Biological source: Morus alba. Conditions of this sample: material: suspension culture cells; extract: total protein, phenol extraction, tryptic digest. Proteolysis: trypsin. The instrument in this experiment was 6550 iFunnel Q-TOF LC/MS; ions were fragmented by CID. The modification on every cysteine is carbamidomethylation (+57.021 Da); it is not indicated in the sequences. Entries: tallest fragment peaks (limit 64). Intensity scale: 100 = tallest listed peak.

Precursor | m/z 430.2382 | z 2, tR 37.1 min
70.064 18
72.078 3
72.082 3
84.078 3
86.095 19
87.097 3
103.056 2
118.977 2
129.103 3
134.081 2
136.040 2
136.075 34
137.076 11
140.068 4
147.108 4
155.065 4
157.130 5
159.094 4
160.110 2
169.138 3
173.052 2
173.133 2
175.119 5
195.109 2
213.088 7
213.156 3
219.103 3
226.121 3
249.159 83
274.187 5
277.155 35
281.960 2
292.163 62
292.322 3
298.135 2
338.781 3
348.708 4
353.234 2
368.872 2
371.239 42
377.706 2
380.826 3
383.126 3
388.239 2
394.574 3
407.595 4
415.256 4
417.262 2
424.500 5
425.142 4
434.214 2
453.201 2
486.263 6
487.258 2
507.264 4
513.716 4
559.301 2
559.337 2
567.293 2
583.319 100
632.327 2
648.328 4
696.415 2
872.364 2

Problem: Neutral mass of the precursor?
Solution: Take the m/z, subtract 1.00728, multiply what remains by 2, and you get 858.462 Da.

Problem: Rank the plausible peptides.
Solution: YIPDPVR (very strong)

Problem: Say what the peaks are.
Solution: 583.32 is y5 | 249.16 is a2 | 292.16 is y5²⁺ | 371.24 is y3 | 277.16 is b2 | 136.08 is Imm-Y | 86.10 is Imm-L/I | 70.06 is Imm-P | 213.09 is internal-PD | 486.26 is y4 | 175.12 is y1 | 274.19 is y2 | 348.71 is y6²⁺ | 72.08 is Imm-V | 87.10 is Imm-L/I+i